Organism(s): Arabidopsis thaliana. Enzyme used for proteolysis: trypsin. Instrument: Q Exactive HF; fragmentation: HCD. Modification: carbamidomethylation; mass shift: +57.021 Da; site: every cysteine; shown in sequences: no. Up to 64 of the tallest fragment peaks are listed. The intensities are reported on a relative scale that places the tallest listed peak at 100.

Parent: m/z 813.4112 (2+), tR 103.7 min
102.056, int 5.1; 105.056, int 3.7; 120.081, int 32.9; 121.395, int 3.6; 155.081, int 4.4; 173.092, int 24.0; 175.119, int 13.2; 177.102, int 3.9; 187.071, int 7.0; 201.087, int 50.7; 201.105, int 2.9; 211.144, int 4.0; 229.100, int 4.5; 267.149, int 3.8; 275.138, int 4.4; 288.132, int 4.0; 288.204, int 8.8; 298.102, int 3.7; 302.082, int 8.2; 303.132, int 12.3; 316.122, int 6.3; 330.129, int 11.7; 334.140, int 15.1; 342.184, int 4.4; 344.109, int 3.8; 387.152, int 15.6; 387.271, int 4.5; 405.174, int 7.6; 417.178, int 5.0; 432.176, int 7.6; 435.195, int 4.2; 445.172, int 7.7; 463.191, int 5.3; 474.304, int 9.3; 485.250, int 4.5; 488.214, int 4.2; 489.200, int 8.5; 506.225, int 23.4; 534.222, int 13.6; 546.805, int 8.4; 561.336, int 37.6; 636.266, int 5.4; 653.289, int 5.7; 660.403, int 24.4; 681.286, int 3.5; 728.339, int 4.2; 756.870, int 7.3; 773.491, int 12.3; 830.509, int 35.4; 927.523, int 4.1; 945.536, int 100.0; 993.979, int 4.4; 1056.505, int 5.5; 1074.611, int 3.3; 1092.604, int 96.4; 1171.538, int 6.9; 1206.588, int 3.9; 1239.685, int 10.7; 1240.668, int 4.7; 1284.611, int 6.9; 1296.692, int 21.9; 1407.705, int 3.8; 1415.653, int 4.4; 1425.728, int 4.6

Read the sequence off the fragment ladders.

The precursor's neutral mass is 1624.808 Da, given m/z 813.4112 and charge 2+.

Take water plus a proton (19.018) as the start and read the y series from the C-terminus:
y1 175.119: +156.101 = R
y2 288.204: +113.085 = L/I
y3 387.271: +99.067 = V
y4 474.304: +87.033 = S
y5 561.336: +87.032 = S
y6 660.403: +99.067 = V
y7 773.491: +113.088 = L/I
y8 830.509: +57.018 = G
y9 945.536: +115.027 = perhaps D
y10 1092.604: +147.068 = F
y11 1239.685: +147.081 = F
y12 1296.692: +57.007 = G
y13 1425.728: +129.036 = E
Spacing between the final y ion and MH+: 200.09 = tentatively A + E, order unknown

In the b series, reading runs from the N-terminus and begins at a proton (1.007):
b2 201.087: +200.080 = tentatively A + E, order unknown
b3 330.129: +129.042 = E
b4 387.152: +57.023 = G
b5 534.222: +147.070 = F
b6 681.286: +147.064 = F

These steps get as far as [gap 200.080]EGFF[gap 115.027]GLVSSVLR, leaving the gaps open. L stands for leucine or isoleucine, which have the same mass.

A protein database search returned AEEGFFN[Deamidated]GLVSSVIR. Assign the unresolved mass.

AE accounts for the 200.080 gap (calc. 200.080).
N[Deamidated] accounts for the 115.027 gap (calc. 115.027).
Whole peptide: calculated 1624.810 Da, measured 1624.808.

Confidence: 99%
Ion assignments: 175.12 (y1), 288.20 (y2), 387.27 (y3), 474.30 (y4), 561.34 (y5), 660.40 (y6), 773.49 (y7), 830.51 (y8), 945.54 (y9), 1092.60 (y10), 546.81 (y10²⁺), 1239.69 (y11), 1296.69 (y12), 1425.73 (y13), 201.09 (b2), 330.13 (b3), 387.15 (b4), 534.22 (b5), 681.29 (b6), 927.52 (y9-H2O), 173.09 (a2), 506.23 (a5), 653.29 (a6), 187.07 (int(EG)), 334.14 (int(EGF)), 102.06 (Imm-E), 120.08 (Imm-F)